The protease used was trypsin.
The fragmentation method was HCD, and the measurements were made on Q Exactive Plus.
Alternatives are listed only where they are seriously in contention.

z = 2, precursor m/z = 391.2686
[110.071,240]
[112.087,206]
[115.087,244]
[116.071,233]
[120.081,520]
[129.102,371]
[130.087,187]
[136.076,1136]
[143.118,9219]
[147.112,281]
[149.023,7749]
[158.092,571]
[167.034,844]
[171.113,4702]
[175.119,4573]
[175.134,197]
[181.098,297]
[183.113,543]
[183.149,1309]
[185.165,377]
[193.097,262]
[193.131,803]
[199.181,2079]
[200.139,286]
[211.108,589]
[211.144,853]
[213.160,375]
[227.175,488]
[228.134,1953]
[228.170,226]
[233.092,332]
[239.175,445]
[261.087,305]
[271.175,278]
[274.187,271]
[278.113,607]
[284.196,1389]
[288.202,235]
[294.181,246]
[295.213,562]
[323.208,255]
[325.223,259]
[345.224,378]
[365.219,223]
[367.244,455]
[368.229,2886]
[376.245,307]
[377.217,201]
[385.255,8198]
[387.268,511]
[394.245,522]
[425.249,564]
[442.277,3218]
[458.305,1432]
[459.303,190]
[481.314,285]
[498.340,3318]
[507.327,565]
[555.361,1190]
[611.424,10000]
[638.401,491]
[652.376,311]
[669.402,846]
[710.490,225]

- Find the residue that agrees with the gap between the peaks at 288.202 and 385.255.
  A gap of 97.053 fits proline (P), residue mass 97.053.

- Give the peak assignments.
  imm(R-NH3) = 112.087 | a2 = 143.118 | y1-NH3 = 158.092 | b2 = 171.113 | y1 = 175.119 | internal-IP-CO = 183.149 | internal-VL-CO = 185.165 | internal-LI-CO = 199.181 | internal-IP = 211.144 | internal-VL = 213.160 | internal-LI = 227.175 | y2-NH3 = 271.175 | b3 = 284.196 | y2 = 288.202 | y3-H2O = 367.244 | y3-NH3 = 368.229 | y3 = 385.255 | y4-NH3 = 481.314 | y4 = 498.340 | y5 = 611.424 | y6 = 710.490

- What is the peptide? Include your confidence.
  AVLIPIR, 99%

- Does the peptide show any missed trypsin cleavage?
  There are none.